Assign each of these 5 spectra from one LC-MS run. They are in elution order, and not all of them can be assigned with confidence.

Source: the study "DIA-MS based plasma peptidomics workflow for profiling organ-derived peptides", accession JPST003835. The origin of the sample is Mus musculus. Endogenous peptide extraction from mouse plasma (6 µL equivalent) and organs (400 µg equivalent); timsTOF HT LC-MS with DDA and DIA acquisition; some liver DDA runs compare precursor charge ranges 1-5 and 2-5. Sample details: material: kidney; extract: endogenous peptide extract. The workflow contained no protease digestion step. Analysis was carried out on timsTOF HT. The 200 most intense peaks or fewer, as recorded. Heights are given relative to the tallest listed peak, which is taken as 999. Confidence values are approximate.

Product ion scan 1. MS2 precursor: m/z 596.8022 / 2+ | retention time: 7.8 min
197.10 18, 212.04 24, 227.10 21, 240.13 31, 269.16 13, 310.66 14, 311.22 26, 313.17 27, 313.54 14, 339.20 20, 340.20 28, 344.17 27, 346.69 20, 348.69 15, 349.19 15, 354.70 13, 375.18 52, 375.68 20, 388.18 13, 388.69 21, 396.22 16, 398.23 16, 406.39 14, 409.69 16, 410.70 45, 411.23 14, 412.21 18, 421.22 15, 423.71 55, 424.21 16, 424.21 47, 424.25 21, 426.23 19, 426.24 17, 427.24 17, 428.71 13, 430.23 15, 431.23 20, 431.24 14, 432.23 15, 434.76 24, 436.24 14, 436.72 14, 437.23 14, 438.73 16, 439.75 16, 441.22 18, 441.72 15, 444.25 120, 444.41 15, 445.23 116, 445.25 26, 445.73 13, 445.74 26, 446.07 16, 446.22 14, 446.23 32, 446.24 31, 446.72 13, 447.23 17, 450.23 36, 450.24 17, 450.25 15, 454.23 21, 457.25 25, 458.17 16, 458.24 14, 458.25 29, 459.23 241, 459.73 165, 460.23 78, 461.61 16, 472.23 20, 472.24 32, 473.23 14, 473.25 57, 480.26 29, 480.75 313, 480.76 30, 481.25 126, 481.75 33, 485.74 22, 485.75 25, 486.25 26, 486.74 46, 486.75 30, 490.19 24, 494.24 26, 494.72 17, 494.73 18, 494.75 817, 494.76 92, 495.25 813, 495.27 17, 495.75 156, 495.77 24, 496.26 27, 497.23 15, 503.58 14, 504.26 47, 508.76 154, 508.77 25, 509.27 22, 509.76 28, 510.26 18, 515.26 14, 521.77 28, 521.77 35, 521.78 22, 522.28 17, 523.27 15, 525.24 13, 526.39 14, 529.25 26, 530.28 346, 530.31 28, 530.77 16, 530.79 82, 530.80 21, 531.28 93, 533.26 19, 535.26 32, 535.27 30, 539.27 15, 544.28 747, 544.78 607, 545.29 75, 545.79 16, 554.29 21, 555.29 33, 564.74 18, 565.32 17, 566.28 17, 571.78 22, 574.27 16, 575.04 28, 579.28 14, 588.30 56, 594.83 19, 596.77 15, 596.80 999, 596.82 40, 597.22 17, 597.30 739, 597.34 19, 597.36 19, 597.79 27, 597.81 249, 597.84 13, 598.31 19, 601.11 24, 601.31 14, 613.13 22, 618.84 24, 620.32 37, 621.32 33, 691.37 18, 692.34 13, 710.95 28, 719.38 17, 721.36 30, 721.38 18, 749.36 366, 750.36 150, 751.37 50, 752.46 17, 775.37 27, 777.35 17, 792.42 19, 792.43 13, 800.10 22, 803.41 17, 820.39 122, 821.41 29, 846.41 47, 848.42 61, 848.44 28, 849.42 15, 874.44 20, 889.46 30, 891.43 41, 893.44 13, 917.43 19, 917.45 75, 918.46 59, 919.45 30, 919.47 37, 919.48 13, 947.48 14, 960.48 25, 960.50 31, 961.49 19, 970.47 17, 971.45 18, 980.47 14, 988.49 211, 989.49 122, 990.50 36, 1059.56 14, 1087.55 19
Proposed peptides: {"GRDKYEPAAVS": "high"}
Chemical formula: C51H81N15O18 | Share of listed intensity explained: 61% | From protein: Sodium/potassium-transporting ATPase subunit alpha-1 (Atp1a1, Q8VDN2)
Labelled peaks:
197.10 b2-17
227.10 internal-EP
240.13 internal-PAA
310.66 b5(2+)
339.20 internal-PAAV
375.18 b6(2+)
375.68 b6(2+) M+1
423.71 b7(2+)
424.21 b7(2+) M+1
424.21 b7(2+) M+1
426.23 y5-18
444.25 y5
445.25 y5 M+1
450.23 b8-18(2+)
457.25 b4
459.23 b8(2+)
459.73 b8(2+) M+1
460.23 b8(2+) M+2
485.74 b9-18(2+)
494.75 b9(2+)
495.25 b9(2+) M+1
495.75 b9(2+) M+2
535.27 b10-18(2+)
544.28 b10(2+)
544.78 b10(2+) M+1
545.29 b10(2+) M+2
545.79 b10(2+) M+3
596.80 p(2+)
597.30 p(2+) M+1
620.32 b5
721.36 a6
749.36 b6
750.36 b6 M+1
751.37 b6 M+2
846.41 b7
889.46 a8
917.45 b8
918.46 b8 M+1
919.45 b8 M+2
919.47 b8 M+2
960.50 a9
970.47 b9-18
971.45 b9-17
988.49 b9
989.49 b9 M+1
990.50 b9 M+2
1059.56 a10
1087.55 b10

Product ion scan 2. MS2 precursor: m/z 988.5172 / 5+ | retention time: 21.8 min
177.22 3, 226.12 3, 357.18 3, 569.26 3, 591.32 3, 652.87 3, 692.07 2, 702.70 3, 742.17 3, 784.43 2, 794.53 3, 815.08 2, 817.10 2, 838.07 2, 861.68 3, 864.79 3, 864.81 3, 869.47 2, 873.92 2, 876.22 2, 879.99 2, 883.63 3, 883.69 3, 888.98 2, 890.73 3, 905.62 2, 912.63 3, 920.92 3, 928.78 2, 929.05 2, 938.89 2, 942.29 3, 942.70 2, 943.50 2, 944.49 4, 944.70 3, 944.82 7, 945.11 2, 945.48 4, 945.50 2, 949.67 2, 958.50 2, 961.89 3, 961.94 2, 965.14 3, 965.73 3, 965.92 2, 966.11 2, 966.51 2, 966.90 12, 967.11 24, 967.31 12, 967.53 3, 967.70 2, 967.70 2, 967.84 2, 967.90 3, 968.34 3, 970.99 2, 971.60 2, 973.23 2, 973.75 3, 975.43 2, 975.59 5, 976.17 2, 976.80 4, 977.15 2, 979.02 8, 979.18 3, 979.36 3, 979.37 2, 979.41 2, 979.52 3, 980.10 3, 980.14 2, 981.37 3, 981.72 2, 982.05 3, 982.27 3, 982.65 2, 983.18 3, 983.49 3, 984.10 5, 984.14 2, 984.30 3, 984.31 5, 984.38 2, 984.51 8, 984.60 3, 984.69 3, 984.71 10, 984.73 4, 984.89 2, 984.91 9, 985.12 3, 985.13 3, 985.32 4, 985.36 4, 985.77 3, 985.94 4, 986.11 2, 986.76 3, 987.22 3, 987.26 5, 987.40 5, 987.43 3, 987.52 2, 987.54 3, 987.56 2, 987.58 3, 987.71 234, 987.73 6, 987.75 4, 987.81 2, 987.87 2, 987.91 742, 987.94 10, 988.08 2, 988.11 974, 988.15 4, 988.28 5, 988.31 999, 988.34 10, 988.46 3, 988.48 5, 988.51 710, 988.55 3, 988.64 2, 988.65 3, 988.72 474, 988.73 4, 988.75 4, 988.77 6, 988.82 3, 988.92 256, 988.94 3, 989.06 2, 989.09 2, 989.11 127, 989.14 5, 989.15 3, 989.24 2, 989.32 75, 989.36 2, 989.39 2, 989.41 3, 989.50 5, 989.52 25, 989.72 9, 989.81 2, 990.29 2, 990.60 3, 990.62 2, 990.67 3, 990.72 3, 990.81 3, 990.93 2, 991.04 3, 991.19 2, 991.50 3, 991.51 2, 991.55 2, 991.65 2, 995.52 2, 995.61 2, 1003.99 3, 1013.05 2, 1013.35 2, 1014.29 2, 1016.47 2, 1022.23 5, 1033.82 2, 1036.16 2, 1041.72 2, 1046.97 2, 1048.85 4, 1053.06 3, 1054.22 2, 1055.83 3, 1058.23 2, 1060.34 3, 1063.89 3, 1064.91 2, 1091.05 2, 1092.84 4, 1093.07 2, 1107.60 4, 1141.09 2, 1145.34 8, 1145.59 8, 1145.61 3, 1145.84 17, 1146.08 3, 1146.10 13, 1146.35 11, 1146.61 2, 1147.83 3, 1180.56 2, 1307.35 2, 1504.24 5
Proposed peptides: unassigned

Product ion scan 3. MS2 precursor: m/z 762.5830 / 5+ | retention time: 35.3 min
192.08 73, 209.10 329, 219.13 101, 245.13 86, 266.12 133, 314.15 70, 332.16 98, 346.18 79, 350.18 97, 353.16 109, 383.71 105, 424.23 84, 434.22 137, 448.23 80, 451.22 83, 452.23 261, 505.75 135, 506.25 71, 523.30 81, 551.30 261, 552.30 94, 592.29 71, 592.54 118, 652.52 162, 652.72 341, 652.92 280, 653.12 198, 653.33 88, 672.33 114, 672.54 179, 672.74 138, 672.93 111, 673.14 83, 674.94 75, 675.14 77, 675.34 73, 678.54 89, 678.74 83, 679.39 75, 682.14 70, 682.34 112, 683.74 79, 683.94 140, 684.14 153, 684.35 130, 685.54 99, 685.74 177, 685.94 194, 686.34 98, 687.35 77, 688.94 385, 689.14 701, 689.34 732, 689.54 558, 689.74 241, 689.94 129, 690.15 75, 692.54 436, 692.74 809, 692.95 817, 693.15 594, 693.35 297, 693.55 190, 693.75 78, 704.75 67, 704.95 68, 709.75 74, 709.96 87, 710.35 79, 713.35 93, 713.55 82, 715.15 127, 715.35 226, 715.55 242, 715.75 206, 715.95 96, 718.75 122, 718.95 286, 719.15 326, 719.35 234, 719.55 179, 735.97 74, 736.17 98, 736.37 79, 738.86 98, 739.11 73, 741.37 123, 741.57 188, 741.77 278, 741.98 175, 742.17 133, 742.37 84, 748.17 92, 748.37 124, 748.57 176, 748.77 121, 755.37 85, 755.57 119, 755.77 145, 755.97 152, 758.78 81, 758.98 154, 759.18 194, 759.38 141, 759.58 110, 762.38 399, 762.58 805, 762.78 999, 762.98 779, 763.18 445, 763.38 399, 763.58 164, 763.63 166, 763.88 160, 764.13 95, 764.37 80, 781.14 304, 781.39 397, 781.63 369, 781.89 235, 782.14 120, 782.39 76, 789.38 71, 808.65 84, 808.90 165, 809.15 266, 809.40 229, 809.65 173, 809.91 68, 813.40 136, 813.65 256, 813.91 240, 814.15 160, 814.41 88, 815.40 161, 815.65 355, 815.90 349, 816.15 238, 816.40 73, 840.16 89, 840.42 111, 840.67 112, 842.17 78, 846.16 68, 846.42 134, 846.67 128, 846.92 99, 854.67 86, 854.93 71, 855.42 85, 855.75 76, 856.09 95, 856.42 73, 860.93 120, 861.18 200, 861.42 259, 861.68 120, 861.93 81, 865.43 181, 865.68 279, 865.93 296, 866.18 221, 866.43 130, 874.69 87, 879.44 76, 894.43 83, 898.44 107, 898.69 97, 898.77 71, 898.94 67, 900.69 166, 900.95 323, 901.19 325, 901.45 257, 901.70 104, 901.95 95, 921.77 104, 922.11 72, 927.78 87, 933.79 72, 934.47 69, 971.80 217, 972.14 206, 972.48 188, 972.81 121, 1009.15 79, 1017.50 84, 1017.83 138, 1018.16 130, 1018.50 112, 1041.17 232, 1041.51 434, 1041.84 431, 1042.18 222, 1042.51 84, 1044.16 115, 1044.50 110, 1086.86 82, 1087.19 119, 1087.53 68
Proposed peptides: none found

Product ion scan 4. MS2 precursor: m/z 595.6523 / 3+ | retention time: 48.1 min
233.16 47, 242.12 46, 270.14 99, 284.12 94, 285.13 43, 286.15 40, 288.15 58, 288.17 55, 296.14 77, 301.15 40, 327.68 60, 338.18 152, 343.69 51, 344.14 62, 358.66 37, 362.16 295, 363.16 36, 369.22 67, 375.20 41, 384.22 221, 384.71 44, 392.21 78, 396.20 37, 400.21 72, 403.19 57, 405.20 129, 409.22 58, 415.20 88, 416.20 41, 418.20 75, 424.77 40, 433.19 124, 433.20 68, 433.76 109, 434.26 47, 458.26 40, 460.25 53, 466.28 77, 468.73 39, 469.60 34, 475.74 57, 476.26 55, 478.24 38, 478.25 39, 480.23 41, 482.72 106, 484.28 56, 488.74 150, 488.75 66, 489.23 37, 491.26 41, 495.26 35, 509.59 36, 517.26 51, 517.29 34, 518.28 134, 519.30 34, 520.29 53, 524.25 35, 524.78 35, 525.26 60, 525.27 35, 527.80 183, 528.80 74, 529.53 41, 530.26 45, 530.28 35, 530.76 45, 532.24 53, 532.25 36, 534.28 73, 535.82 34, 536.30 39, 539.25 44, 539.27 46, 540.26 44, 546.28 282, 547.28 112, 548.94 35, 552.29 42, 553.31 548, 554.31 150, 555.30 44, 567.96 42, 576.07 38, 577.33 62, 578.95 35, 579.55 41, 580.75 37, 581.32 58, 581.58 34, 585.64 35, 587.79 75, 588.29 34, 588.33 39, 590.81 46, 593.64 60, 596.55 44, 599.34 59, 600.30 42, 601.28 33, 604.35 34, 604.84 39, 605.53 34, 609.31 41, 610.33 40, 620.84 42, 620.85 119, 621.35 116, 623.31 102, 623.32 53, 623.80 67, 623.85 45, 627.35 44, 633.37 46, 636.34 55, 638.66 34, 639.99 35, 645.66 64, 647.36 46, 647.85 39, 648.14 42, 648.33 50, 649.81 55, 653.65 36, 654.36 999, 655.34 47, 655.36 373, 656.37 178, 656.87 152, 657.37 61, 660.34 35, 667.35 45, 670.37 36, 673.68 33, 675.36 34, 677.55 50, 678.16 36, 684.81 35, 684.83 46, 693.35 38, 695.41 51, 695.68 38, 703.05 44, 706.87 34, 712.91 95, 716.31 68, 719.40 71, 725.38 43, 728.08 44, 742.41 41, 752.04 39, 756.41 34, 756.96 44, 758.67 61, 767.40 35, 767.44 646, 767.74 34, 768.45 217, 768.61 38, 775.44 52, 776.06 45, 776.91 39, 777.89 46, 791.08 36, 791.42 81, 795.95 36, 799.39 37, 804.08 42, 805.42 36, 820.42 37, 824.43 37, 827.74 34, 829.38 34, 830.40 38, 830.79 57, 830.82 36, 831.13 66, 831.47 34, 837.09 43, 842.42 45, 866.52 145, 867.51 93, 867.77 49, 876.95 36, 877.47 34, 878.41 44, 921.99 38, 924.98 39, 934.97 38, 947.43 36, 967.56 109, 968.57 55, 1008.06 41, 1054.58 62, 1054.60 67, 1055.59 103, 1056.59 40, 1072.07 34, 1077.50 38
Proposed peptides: unknown

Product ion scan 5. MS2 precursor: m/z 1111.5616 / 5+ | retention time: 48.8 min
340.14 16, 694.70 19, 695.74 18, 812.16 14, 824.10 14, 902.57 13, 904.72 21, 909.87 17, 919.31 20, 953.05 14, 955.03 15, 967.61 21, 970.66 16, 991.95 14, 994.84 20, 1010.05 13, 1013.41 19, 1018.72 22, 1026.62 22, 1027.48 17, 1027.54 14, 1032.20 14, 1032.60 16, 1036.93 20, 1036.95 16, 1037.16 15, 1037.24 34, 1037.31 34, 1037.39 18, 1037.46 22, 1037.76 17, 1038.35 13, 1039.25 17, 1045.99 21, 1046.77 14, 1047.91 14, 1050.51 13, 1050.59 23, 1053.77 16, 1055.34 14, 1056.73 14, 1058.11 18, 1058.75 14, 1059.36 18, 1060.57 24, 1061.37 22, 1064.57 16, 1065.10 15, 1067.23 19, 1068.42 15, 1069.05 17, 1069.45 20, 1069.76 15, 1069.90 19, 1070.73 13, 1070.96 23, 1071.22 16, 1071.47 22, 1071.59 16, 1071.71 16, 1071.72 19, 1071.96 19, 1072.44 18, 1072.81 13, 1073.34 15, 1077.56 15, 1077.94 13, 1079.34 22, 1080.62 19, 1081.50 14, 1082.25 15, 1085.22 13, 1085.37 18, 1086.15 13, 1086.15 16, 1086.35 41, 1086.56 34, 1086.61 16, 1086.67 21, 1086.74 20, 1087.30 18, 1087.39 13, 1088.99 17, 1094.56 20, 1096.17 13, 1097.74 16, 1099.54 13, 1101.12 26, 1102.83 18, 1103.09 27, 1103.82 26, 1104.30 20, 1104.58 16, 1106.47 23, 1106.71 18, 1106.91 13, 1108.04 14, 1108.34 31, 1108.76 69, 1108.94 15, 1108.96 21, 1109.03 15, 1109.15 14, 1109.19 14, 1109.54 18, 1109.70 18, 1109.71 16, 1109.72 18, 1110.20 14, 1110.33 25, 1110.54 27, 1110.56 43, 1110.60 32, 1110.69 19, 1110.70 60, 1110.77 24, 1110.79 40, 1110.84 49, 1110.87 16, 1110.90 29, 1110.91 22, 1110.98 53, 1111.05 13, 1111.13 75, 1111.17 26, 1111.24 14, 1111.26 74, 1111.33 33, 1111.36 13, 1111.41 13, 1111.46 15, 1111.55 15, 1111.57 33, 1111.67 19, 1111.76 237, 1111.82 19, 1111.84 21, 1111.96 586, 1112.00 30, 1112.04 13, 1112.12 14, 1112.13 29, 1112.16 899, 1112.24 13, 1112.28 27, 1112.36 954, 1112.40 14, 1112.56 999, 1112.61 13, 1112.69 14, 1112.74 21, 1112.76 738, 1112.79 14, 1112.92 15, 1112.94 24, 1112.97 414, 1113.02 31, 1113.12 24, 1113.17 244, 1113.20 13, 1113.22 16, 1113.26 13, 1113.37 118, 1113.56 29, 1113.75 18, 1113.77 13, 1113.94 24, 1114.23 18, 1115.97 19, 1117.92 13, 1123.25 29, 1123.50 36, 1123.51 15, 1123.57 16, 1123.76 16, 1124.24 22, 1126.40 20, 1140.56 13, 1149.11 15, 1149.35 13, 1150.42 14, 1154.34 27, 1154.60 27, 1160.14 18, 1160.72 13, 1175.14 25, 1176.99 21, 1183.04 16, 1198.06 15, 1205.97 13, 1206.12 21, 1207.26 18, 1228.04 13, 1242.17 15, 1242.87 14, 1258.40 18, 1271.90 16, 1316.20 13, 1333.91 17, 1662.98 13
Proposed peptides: no reliable match